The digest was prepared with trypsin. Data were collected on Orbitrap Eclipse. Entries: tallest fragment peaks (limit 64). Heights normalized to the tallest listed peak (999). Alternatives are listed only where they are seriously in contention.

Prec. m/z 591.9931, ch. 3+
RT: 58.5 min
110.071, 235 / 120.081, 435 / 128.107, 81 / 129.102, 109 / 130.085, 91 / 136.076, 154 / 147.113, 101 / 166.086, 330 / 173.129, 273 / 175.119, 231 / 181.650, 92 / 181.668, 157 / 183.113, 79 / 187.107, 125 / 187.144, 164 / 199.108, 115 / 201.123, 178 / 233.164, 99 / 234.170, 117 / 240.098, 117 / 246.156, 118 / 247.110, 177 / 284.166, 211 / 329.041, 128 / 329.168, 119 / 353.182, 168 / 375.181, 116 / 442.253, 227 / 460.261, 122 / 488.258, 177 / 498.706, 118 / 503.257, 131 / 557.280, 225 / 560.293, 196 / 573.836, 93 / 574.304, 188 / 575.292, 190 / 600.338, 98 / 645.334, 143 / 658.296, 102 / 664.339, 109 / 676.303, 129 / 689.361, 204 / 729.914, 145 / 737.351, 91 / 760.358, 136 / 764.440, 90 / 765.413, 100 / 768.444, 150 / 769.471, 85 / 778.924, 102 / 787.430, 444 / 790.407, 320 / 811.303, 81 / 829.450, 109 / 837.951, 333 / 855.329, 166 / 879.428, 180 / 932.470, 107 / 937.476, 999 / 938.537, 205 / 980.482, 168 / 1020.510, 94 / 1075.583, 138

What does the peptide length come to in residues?
Number of residues: 17.

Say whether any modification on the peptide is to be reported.
No, none to report.

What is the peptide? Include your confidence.
* VTDALQAHGIAQTALHK - near certain, 99%

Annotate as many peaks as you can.
H immonium 110.071
y1-H2O 129.102
y1-NH3 130.085
y1 147.113
a2 173.129
b2-H2O 183.113
b2 201.123
y2 284.166
b13-NH3²⁺ 645.334
b14²⁺ 689.361
y14²⁺ 729.914
y7 768.444
y15-NH3²⁺ 778.924
y15²⁺ 787.430
y16-NH3²⁺ 829.450
y16²⁺ 837.951
y9 938.537
y10 1075.583

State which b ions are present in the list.
b2 and b14.